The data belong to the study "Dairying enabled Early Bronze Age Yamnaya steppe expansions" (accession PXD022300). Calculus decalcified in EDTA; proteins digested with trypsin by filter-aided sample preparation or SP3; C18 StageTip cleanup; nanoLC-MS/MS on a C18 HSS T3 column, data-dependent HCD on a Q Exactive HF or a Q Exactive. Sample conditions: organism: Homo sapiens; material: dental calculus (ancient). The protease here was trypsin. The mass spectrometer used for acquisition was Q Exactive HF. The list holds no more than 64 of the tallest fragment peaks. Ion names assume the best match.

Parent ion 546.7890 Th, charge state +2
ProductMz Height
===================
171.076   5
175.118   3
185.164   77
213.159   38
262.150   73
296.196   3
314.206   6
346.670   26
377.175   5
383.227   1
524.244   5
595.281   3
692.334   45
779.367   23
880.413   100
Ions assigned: 175.118 = y1 +R; 262.150 = y2 +S; 377.175 = y3 +D; 524.244 = y4 +F; 595.281 = y5 +A; 692.334 = y6 +P; 346.670 = y6(2+); 779.367 = y7 +S; 880.413 = y8 +T; 213.159 = b2 +VI; 314.206 = b3 +T; 296.196 = b3-H2O; 383.227 = b4-H2O; 185.164 = a2
Suggested sequence: VITSPAFDSR, probability 0.99
Precursor error: +2.1 ppm
Bonds covered: 8 of 9
Measured neutral mass: 1091.563 Da